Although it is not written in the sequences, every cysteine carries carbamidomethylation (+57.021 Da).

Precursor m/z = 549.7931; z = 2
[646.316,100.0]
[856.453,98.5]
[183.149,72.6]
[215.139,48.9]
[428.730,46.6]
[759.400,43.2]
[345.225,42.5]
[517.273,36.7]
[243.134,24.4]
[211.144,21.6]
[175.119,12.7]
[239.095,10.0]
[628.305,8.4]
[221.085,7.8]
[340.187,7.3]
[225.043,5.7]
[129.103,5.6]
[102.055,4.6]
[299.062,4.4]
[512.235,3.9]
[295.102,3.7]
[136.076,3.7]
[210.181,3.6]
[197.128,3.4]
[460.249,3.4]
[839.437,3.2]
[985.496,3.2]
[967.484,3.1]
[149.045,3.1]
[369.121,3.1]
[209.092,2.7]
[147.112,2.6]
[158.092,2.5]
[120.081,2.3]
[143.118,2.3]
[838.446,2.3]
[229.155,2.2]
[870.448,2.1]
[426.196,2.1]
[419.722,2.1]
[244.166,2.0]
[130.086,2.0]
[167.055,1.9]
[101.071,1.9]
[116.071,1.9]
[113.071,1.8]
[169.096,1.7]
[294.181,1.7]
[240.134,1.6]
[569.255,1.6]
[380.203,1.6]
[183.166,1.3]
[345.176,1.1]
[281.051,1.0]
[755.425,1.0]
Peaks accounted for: y(1) +R at 175.119 | y(3) +GI at 345.225 | y(4) +D at 460.249 | y(5) +G at 517.273 | y(6) +E at 646.316 | y(7) +I at 759.400 | y(7)++ at 380.203 | y(8) +P at 856.453 | y(8)++ at 428.730 | y(9) +E at 985.496 | b(2) +IE at 243.134 | b(3) +P at 340.187 | y(1)-NH3 at 158.092 | y(6)-H2O at 628.305 | y(8)-H2O at 838.446 | y(8)-H2O++ at 419.722 | y(9)-H2O at 967.484 | a(2) at 215.139 | int. PI-CO at 183.149 | int. PI at 211.144 | int. PIEGD at 512.235 | int. PIEGDG at 569.255 | immonium E at 102.055
Likeliest peptide: IEPIEGDGIR (confidence 0.99)
Modified residues: none; Formula: C47H79N13O17; Theoretical neutral mass: 1097.5717 Da; Precursor error: -0.0 ppm; Backbone bonds with an ion: 8 of 9; Protein's organism: Clostridioides difficile; Precursor neutral mass: 1097.572 Da; Order not shown by the fragments: G8-I9

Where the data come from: The biological material was derived from Clostridioides difficile 630. Conditions of this sample: strain: 630; material: spores; extract: total spore proteins, urea 8 M. The sample was digested using trypsin. Spectra were acquired by HCD fragmentation; the instrument was Q Exactive HF.